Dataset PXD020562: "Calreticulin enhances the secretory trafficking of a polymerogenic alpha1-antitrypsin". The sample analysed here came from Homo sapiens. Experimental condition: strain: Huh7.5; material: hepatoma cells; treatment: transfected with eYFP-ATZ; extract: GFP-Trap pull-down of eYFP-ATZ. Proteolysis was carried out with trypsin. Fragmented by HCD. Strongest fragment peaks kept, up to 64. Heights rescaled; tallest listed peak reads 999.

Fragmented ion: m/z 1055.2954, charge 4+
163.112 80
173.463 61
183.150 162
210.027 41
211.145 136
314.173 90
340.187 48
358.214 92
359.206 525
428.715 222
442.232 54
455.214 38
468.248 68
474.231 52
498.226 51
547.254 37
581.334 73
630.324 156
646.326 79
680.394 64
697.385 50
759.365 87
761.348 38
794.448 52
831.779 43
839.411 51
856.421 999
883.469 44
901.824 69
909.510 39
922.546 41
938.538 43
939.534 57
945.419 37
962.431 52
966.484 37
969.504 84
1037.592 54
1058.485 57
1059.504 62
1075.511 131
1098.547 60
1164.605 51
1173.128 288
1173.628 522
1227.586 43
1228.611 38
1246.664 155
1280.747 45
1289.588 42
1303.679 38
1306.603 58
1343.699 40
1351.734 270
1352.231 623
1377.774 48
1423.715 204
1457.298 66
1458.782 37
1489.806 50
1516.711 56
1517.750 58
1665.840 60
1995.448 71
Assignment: VDVFNAN(deam)SNLSSGPLPIFPLEQLVNKPVEELPEGVDPSR
Confidence: more likely than not
Next best: VDVFN(deam)ANSNLSSGPLPIFPLEQLVNKPVEELPEGVDPSR (less likely); VDVFNANSN(deam)LSSGPLPIFPLEQLVNKPVEELPEGVDPSR (less likely)
Annotation (best match): 183.15 [int. PL-28], 211.15 [int. PL], 314.17 [b(3)], 340.19 [int. PLE], 358.21 [int. PIF], 359.21 [y(3)], 428.72 [y(8)(2+)], 455.21 [int. PVEE], 468.25 [int. PLEQ], 474.23 [y(4)], 498.23 [int. PEGVD], 581.33 [int. PLEQL], 630.32 [y(6)], 646.33 [b(6)], 759.37 [y(7)], 761.35 [b(7)], 856.42 [y(8)], 962.43 [b(9)], 969.50 [y(9)], 1058.49 [b(10)-17], 1075.51 [b(10)], 1098.55 [y(10)], 1164.61 [y(21)-17(2+)], 1173.13 [y(21)(2+)], 1173.63 [y(21)(2+) 13C], 1227.59 [y(11)], 1246.66 [y(22)(2+)], 1289.59 [b(13)-17], 1306.60 [b(13)], 1351.73 [y(24)(2+)], 1352.23 [y(24)(2+) 13C], 1423.72 [y(13)], 1665.84 [y(15)]